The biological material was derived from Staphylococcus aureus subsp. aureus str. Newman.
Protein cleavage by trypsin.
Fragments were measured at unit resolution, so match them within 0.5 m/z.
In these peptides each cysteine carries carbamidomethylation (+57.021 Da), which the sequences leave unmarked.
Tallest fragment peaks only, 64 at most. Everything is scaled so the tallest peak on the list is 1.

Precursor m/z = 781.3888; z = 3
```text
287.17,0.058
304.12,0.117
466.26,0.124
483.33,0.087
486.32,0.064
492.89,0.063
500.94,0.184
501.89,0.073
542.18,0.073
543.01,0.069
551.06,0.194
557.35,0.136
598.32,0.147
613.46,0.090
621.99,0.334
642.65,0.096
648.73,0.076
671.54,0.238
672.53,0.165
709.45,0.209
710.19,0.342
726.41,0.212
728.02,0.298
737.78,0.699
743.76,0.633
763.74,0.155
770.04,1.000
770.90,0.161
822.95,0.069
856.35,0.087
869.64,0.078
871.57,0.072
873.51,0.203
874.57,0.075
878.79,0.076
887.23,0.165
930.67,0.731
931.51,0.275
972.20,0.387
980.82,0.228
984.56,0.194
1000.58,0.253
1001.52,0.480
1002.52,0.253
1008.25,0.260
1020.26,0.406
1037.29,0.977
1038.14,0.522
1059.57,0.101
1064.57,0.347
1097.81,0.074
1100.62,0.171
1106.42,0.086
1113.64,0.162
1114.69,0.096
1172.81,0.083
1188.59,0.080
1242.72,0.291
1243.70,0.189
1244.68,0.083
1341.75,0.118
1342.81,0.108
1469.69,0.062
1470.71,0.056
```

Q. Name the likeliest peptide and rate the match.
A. FRPINENELEVGAFKDVNHN
Certainty: 99%

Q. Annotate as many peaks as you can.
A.
* 483.33 = y4
* 598.32 = y5
* 726.41 = y6
* 873.51 = y7
* 1001.52 = y9
* 1100.62 = y10
* 551.06 = y10^2
* 1020.26 = y18^2
* 304.12 = b2
* 871.57 = b7
* 1000.58 = b8
* 500.94 = b8^2
* 1113.64 = b9
* 557.35 = b9^2
* 1242.72 = b10
* 621.99 = b10^2
* 1341.75 = b11
* 671.54 = b11^2
* 1469.69 = b13
* 930.67 = b16^2
* 1037.29 = b18^2
* 737.78 = b19^3
* 466.26 = y4-17
* 709.45 = y6-17
* 984.56 = y9-17
* 287.17 = b2-17
* 874.57 = y7 M+1
* 1002.52 = y9 M+1
* 1114.69 = b9 M+1
* 1243.70 = b10 M+1
* 1470.71 = b13 M+1

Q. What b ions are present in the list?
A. b2, b7, b8, b9, b10, b11, b13, b16, b18 and b19.